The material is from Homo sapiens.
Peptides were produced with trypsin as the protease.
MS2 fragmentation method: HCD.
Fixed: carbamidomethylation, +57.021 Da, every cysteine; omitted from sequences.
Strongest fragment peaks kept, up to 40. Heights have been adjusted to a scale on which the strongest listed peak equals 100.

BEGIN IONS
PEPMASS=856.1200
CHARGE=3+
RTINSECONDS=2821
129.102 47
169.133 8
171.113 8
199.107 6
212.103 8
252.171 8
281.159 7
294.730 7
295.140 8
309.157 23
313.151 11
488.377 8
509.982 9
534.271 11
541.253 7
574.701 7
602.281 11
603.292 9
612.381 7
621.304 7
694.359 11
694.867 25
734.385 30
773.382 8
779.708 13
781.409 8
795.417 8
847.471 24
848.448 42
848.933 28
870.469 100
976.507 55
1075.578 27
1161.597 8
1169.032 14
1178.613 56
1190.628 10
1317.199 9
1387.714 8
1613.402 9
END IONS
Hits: {"[Acetyl]-VKPVFEEPPNPTNVEISLQQMK": 0.90}
Modified residues: acetylation on the N-terminus | Precursor error: +9.1 ppm | Cleavages seen: 7 of 21 | Protein: Tropomodulin-2 (TMOD2, Q9NZR1) | Taxon: Homo sapiens | Precursor neutral mass: 2565.338 Da | Order taken from the database: V1-E7, P8-N10, P11-N13, S17-L18, Q19-K22
Explained peaks: 534.271 -> y(4); 734.385 -> y(6); 847.471 -> y(7); 976.507 -> y(8); 1075.578 -> y(9); 1387.714 -> y(12); 694.359 -> y(12) 2+; 848.448 -> y(15) 2+; 129.102 -> y(1)-H2O; 252.171 -> b(2)-H2O; 1161.597 -> b(10)-H2O; 295.140 -> int NPT-H2O; 309.157 -> int PPN; 313.151 -> int NPT; 602.281 -> int PVFEE